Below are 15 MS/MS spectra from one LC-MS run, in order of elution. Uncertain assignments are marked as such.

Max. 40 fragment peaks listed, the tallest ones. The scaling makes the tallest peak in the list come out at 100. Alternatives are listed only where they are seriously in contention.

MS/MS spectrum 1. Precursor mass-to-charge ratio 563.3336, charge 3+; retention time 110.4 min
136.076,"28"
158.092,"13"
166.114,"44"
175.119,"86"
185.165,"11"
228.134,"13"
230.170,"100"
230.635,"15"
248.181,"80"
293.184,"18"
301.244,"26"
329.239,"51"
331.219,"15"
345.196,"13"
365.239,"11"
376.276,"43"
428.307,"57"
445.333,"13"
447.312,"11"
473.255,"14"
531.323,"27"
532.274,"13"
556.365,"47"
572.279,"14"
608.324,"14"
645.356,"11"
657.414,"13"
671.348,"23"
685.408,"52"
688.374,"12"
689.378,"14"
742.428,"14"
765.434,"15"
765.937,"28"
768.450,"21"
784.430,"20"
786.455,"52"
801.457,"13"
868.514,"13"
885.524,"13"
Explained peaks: 158.09 y(1)-NH3, 166.11 y(2)++, 175.12 y(1), 228.13 VQ internal, 230.17 whole tag, 230.64 y(3)++, 301.24 a(1), 329.24 b(1), 331.22 y(2), 428.31 b(2), 556.37 b(3), 572.28 y(4)-NH3, 657.41 a(4), 671.35 y(5)-NH3, 685.41 b(4), 688.37 y(5), 689.38 y(5) isotope, 768.45 b(5)-H2O, 784.43 y(6)-NH3, 786.46 b(5), 801.46 y(6), 885.52 b(6)
Peptide: (tmt)-VVQETVLVEERR via the M+2 peak
Probability correct: 99%
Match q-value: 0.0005 | From protein: Band 4.1-like protein 3 (EPB41L3, Q9Y2J2) | Taxon: Homo sapiens

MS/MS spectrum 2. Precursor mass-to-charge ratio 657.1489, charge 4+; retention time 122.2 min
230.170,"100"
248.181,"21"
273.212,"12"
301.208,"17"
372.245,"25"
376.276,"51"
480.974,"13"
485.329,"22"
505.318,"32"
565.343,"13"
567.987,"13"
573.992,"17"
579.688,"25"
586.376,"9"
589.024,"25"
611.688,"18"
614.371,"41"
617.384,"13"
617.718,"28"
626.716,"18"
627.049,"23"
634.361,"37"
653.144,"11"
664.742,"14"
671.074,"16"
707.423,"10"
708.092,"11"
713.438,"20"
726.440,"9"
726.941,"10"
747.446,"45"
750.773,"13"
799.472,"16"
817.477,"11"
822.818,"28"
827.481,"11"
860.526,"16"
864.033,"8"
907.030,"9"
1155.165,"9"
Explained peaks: 230.17 whole tag, 273.21 a(1), 301.21 b(1), 372.25 b(2), 376.28 y(1), 485.33 b(3), 505.32 y(2), 565.34 b(12)+++, 586.38 a(4), 589.02 b(13)+++, 614.37 b(4), 626.72 b(14)+++, 627.05 b(14)+++ isotope, 634.36 y(3), 671.07 y(14)+++, 707.42 b(16)+++, 713.44 b(5), 726.44 b(10)-NH3++, 726.94 b(10)-NH3++ isotope, 747.45 y(4), 827.48 b(6), 860.53 y(5), 864.03 y(11)++
Peptide: (tmt)-AAIEVNAGRK(tmt)PQAILEEK(tmt) via the M+1 peak
Probability correct: 99%
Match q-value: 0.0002 | From protein: Actin filament-associated protein 1 (AFAP1, Q8N556) | Taxon: Homo sapiens

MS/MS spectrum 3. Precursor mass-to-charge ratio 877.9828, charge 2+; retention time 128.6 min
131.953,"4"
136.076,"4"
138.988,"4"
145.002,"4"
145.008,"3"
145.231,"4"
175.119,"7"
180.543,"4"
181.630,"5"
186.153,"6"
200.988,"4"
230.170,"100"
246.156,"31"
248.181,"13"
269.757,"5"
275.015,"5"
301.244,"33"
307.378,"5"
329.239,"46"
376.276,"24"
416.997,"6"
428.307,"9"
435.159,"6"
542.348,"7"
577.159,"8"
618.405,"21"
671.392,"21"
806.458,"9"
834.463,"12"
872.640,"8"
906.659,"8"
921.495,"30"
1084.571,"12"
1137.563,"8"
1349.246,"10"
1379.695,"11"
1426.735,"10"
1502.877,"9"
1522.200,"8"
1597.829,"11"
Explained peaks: 136.08 immonium Y, 230.17 whole tag, 301.24 a(1), 329.24 b(1), 376.28 y(1), 428.31 b(2), 542.35 b(3), 618.41 y(3), 671.39 b(4), 806.46 a(5), 834.46 b(5), 921.50 b(6), 1084.57 y(7), 1137.56 b(8), 1379.70 b(10), 1426.74 y(10)
Peptide: (tmt)-VVNEYSSELEK(tmt)
Probability correct: 99%
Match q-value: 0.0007 | From protein: Fibrinogen beta chain (FGB, P02675) | Taxon: Homo sapiens | Specificity: one end was not made by the enzyme

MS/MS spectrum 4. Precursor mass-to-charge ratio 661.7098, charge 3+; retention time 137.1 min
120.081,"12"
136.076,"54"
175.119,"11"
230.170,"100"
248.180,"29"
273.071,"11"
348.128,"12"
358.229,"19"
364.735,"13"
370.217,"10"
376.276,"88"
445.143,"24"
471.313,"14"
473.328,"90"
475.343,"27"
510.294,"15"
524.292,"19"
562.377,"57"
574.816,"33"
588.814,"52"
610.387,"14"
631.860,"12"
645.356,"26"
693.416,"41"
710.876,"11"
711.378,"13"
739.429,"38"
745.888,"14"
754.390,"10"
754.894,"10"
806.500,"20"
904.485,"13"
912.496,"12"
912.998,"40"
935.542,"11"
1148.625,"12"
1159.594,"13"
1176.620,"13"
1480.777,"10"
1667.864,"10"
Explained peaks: 136.08 immonium Y, 230.17 whole tag, 358.23 b(1), 370.22 b(4)-NH3++, 376.28 y(1), 471.31 b(2), 475.34 y(2), 524.29 b(6)++, 562.38 y(3), 588.81 b(7)++, 610.39 b(3)-NH3, 645.36 b(8)++, 693.42 y(4), 710.88 b(9)++, 711.38 b(9)++ isotope, 739.43 b(4)-NH3, 754.39 b(10)++, 754.89 b(10)++ isotope, 806.50 y(5), 935.54 y(6), 1148.63 a(7), 1159.59 b(7)-NH3, 1176.62 b(7)
Peptide: (tmt)-QLREYQELMSVK(tmt) via the M+1 peak
Probability correct: 99%
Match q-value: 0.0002 | From protein: Keratin, type II cytoskeletal 7 (KRT7, P08729) | Taxon: Homo sapiens

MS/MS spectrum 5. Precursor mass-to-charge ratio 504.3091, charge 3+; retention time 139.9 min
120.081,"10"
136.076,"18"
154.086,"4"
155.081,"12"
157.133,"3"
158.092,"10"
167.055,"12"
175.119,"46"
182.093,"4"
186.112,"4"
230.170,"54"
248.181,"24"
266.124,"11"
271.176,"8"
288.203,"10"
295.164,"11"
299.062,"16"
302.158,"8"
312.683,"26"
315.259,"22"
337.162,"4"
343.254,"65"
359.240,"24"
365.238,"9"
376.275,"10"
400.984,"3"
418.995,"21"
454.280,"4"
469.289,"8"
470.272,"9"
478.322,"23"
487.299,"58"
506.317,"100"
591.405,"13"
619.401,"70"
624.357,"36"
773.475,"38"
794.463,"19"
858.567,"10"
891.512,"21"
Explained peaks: 136.08 immonium Y, 155.08 PG internal, 158.09 y(1)-NH3, 175.12 y(1), 230.17 whole tag, 266.12 HQ internal, 271.18 y(2)-NH3, 288.20 y(2), 312.68 y(5)++, 315.26 a(1), 337.16 HQA internal, 343.25 b(1), 359.24 y(3), 469.29 y(4)-H2O, 470.27 y(4)-NH3, 478.32 a(2), 487.30 y(4), 506.32 b(2), 591.41 a(3), 619.40 b(3), 624.36 y(5), 773.48 b(5), 794.46 y(7), 891.51 y(8)
Peptide: (tmt)-LYLPGLHQALR via the M+1 peak
Probability correct: 99%
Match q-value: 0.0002 | From protein: Apolipoprotein B receptor (APOBR, Q0VD83) | Taxon: Homo sapiens

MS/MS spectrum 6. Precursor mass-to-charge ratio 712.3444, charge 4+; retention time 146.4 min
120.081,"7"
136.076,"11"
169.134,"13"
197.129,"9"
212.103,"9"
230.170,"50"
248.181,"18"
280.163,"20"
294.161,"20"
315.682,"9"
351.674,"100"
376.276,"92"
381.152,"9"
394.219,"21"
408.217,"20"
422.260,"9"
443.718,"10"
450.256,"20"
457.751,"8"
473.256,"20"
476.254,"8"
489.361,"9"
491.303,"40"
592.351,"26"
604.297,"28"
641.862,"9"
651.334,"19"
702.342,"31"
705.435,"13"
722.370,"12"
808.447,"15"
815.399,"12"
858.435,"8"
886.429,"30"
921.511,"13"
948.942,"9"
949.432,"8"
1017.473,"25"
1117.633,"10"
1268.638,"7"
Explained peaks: 136.08 immonium Y, 230.17 whole tag, 294.16 b(3)++, 351.67 b(4)++, 376.28 y(1), 381.15 HGAD internal, 408.22 b(5)++, 422.26 a(2), 450.26 b(2), 457.75 b(6)++, 491.30 y(2), 651.33 y(3), 702.34 b(4), 722.37 y(4), 948.94 b(15)++
Peptide: (tmt)-GYHDIVEC(cam)LAEHGADLN(deam)AC(cam)DK(tmt)
Probability correct: 45%
Also possible: (tmt)-GYHDIVEC(cam)LAEHGADLNAC(cam)DK(tmt) via the M+1 peak - 45%
From protein: Death-associated protein kinase 1 (DAPK1, P53355) | Taxon: Homo sapiens

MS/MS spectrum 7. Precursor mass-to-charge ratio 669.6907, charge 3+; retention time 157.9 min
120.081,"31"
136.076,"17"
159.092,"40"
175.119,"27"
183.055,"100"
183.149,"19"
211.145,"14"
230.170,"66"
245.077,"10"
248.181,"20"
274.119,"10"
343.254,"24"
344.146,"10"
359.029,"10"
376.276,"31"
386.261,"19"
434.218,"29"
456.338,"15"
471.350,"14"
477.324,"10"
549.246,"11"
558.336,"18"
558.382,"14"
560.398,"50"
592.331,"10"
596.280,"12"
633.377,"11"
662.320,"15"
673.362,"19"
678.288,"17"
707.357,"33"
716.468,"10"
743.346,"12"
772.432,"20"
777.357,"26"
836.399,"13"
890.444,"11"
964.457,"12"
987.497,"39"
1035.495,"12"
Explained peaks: 120.08 immonium F, 159.09 immonium W, 175.12 y(1), 230.17 whole tag, 344.15 VED internal, 434.22 y(3), 471.35 b(2), 549.25 y(4), 558.38 b(3), 678.29 y(5), 777.36 y(6), 890.44 y(7), 987.50 y(8)
Peptide: LK(tmt)SWFEPLVEDMQR
Probability correct: 99%
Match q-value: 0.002 | From protein: Apolipoprotein E (APOE, P02649) | Taxon: Homo sapiens

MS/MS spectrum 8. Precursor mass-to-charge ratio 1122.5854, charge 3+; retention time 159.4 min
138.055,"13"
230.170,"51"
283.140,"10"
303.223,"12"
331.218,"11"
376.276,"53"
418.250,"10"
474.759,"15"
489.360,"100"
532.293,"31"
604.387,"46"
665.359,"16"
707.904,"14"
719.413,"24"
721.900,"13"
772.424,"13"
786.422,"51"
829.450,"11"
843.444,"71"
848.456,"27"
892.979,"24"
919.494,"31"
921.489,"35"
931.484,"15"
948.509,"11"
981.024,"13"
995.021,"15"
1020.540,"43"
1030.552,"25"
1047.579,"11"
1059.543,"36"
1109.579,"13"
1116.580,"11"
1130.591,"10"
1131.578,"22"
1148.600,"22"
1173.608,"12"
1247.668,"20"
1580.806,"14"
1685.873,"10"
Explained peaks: 230.17 whole tag, 283.14 PAN internal, 303.22 a(1), 331.22 b(1), 376.28 y(1), 418.25 b(2), 474.76 b(6)++, 489.36 y(2), 532.29 b(3), 604.39 y(3), 665.36 b(10)++, 719.41 y(4), 721.90 b(11)++, 786.42 b(12)++, 843.44 b(13)++, 848.46 y(5), 892.98 b(14)++, 919.49 y(6), 921.49 b(15)++, 931.48 b(6)-NH3, 948.51 b(6), 995.02 b(16)++, 1020.54 y(7), 1030.55 b(7)-NH3, 1047.58 b(7), 1059.54 b(17)++, 1116.58 prec-NH3+++, 1130.59 y(8)-H2O, 1131.58 y(8)-NH3, 1148.60 y(8), 1247.67 y(9), 1580.81 y(12), 1685.87 b(13)
Peptide: (tmt)-TSNPYRVPANLENVGFEVQTAEDDLK(tmt) via the M+1 peak
Probability correct: 99%
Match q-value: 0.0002 | From protein: Complement component C6 (C6, P13671) | Taxon: Homo sapiens

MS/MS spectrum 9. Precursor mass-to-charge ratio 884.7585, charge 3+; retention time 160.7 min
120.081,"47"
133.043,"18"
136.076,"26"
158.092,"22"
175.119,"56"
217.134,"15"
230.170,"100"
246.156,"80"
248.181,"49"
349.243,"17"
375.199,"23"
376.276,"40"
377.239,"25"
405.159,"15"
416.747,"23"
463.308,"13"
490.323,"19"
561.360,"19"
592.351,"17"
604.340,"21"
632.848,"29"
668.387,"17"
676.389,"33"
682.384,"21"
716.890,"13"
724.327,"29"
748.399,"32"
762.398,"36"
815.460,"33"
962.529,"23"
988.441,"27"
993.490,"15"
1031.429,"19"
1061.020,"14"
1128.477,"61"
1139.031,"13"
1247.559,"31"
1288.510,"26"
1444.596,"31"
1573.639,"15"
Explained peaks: 120.08 immonium F, 133.04 immonium C(cam), 136.08 immonium Y, 158.09 y(1)-NH3, 175.12 y(1), 230.17 whole tag, 246.16 y(2), 349.24 a(1), 375.20 y(3), 377.24 b(1), 405.16 C(cam)PF internal, 416.75 b(5)++, 490.32 b(2), 561.36 b(3), 604.34 b(8)++, 632.85 b(9)++, 676.39 b(4), 682.38 b(10)++, 724.33 y(6), 762.40 b(11)++, 815.46 b(5)-NH3, 962.53 b(6)-NH3, 988.44 y(16)++, 1031.43 y(8), 1128.48 y(9), 1139.03 b(17)++, 1288.51 y(10), 1444.60 y(12), 1573.64 y(13)
Peptide: (tmt)-FLADRFVEGVC(cam)PFC(cam)GYEEAR via the M+1 peak
Probability correct: 99%
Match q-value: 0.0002 | From protein: Methionine--tRNA ligase, cytoplasmic (MARS1, P56192) | Taxon: Homo sapiens

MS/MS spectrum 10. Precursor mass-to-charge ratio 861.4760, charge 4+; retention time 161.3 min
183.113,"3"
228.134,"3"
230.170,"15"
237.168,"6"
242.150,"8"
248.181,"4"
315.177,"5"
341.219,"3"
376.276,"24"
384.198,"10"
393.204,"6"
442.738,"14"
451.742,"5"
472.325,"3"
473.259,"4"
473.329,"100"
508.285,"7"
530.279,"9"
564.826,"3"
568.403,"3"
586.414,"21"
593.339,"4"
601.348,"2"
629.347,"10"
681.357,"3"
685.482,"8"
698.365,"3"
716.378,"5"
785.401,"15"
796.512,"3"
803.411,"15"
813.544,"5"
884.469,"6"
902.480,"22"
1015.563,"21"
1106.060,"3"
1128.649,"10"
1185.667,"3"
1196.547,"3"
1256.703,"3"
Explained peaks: 228.13 NI internal, 230.17 whole tag, 237.17 y(2)++, 242.15 QL internal, 341.22 IQV internal, 376.28 y(1), 473.26 b(2), 473.33 y(2), 530.28 b(3), 568.40 y(3)-H2O, 586.41 y(3), 601.35 a(4), 629.35 b(4), 685.48 y(4), 698.37 b(5)-H2O, 716.38 b(5), 785.40 b(6)-H2O, 796.51 y(5)-NH3, 803.41 b(6), 813.54 y(5), 884.47 b(7)-H2O, 902.48 b(7), 1015.56 b(8), 1128.65 b(9), 1185.67 b(10), 1256.70 b(11)
Peptide: (tmt)-NEGVSSVLLGASNADQLM(ox)ENIGAIQVLPK(tmt) via the M+1 peak
Probability correct: 95%
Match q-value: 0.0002 | From protein: Voltage-gated potassium channel subunit beta-2 (KCNAB2, Q13303) | Taxon: Homo sapiens

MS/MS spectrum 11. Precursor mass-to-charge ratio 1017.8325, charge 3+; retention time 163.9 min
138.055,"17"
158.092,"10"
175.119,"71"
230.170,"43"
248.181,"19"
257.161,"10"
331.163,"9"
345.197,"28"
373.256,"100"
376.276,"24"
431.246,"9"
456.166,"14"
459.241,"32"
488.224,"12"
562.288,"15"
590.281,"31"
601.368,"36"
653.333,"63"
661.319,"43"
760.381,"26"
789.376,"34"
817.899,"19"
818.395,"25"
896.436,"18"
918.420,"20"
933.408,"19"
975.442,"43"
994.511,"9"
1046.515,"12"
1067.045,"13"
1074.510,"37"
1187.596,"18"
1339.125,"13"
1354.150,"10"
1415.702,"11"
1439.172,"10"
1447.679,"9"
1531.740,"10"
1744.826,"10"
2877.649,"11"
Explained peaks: 158.09 y(1)-NH3, 175.12 y(1), 230.17 whole tag, 257.16 y(2)-NH3, 345.20 b(1), 373.26 y(3), 431.25 a(2), 459.24 b(2), 562.29 a(3), 590.28 b(3), 601.37 y(5), 653.33 y(11)++, 661.32 b(4), 760.38 y(13)++, 789.38 b(5), 817.90 y(14)++, 818.40 y(14)++ isotope, 918.42 b(6), 975.44 b(7), 1046.52 a(8), 1074.51 b(8), 1187.60 b(9), 1339.13 b(22)++, 1415.70 b(11), 1744.83 b(14)
Peptide: (tmt)-DNMAQEGVILDDVDSSVC(cam)RDLDVVR via the M+2 peak
Probability correct: 99%
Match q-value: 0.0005 | From protein: N-terminal Xaa-Pro-Lys N-methyltransferase 1 (NTMT1, Q9BV86) | Taxon: Homo sapiens

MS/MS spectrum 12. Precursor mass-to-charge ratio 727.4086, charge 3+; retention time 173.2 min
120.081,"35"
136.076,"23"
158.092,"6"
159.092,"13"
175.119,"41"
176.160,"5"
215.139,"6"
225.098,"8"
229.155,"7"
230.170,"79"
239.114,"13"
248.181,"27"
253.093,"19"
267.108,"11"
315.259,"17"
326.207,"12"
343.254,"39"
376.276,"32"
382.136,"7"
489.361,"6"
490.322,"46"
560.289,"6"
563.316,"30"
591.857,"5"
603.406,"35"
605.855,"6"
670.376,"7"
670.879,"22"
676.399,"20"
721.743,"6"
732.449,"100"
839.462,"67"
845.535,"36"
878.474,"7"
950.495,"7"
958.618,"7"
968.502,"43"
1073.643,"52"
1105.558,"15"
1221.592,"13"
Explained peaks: 120.08 immonium F, 136.08 immonium Y, 158.09 y(1)-NH3, 175.12 y(1), 215.14 LT internal, 225.10 DH-CO internal, 230.17 whole tag, 239.11 HE-CO internal, 253.09 DH internal, 267.11 HE internal, 315.26 a(1), 343.25 b(1), 382.14 DHE internal, 490.32 b(2), 563.32 y(5), 603.41 b(3), 605.86 b(8)++, 670.38 b(9)++, 670.88 b(9)++ isotope, 676.40 y(6), 732.45 b(4), 839.46 y(7), 845.54 b(5), 950.50 y(8)-H2O, 958.62 b(6), 968.50 y(8), 1073.64 b(7), 1105.56 y(9)
Peptide: (tmt)-LFLELLDHEYLTSTVR via the M+2 peak
Probability correct: 99%
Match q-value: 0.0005 | From protein: Actin filament-associated protein 1 (AFAP1, Q8N556) | Taxon: Homo sapiens

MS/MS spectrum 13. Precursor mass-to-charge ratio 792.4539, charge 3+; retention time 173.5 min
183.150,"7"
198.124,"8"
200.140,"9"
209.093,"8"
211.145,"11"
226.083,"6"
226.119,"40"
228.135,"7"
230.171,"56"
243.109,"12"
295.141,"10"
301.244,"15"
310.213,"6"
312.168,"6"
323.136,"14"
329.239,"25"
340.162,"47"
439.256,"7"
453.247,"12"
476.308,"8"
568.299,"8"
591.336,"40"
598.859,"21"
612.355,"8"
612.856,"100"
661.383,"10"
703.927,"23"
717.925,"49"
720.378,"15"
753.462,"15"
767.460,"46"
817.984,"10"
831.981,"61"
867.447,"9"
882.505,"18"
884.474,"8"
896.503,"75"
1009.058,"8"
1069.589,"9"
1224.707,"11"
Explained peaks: 183.15 PL-CO internal, 198.12 PQ-CO internal, 200.14 NL-CO internal, 211.15 PL internal, 226.12 PQ internal, 228.14 NL internal, 230.17 whole tag, 243.11 QN internal, 301.24 a(1), 310.21 PLV internal, 329.24 b(1), 340.16 PQN internal, 439.26 PLVE internal, 453.25 PQNL internal, 476.31 b(2), 568.30 PLVEE internal, 591.34 b(3), 612.86 b(6)++, 661.38 b(7)++, 717.93 b(8)++, 720.38 b(4), 767.46 b(9)++, 831.98 b(10)++, 867.45 b(5), 896.50 b(11)++, 1009.06 b(13)++, 1224.71 b(6)
Peptide: (tmt)-VFDEFK(tmt)PLVEEPQNLI
Probability correct: 90%
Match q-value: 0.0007 | From protein: Albumin (ALB, P02768) | Taxon: Homo sapiens | Specificity: one end was not made by the enzyme

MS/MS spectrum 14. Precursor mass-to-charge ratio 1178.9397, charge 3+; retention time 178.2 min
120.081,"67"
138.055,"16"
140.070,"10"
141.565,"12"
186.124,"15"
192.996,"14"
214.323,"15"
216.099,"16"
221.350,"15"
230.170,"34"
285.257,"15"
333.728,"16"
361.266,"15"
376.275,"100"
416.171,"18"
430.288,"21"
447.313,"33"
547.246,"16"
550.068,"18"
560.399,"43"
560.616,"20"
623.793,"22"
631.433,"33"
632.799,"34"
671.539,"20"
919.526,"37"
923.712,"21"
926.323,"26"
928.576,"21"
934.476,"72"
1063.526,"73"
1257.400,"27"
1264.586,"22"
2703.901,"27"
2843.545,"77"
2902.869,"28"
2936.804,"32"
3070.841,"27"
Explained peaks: 120.08 immonium F, 216.10 SQ internal, 230.17 whole tag, 376.28 y(1), 430.29 y(2)-NH3, 447.31 y(2), 560.40 y(3), 631.43 y(4), 919.53 y(6), 934.48 b(6), 1063.53 b(7), 1264.59 b(9)
Peptide: (tmt)-TLM(ox)EDVENSFFLNVNSQVTTVC(cam)QALAK(tmt) via the M+2 peak
Probability correct: 60%
Also possible: (tmt)-TLM(ox)EDVENSFFLNVN(deam)SQVTTVC(cam)QALAK(tmt) via the M+1 peak - 10%; (tmt)-TLM(ox)EDVENSFFLN(deam)VNSQVTTVC(cam)QALAK(tmt) via the M+1 peak - 10%; something else - 20%
From protein: Palmitoyl-protein thioesterase 1 (PPT1, P50897) | Taxon: Homo sapiens

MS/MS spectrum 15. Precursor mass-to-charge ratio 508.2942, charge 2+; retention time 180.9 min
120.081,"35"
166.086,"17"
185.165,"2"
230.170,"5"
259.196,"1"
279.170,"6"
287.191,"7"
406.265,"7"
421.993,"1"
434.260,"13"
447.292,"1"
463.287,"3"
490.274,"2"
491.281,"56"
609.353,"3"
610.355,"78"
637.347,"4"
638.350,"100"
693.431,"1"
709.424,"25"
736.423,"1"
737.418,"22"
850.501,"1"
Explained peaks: 120.08 immonium F, 166.09 y(1), 230.17 whole tag, 259.20 a(1), 279.17 y(2), 287.19 b(1), 406.27 a(2), 434.26 b(2), 463.29 a(3), 491.28 b(3), 610.36 a(4), 638.35 b(4), 709.42 a(5), 737.42 b(5), 850.50 b(6)
Peptide: (tmt)-GFGFVLF
Probability correct: 99%
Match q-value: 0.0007 | Specificity: one end was not made by the enzyme

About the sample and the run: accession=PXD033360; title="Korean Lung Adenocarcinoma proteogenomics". Source organism: Homo sapiens. Sample conditions: material: lung tissue; clinical group: never-smoker lung adenocarcinoma without EGFR or ALK alteration; extract: tryptic peptides, high-pH reversed-phase fraction, global proteome; fraction: 5. Proteins were digested with trypsin. MS instrument: Q Exactive | fragmentation: HCD.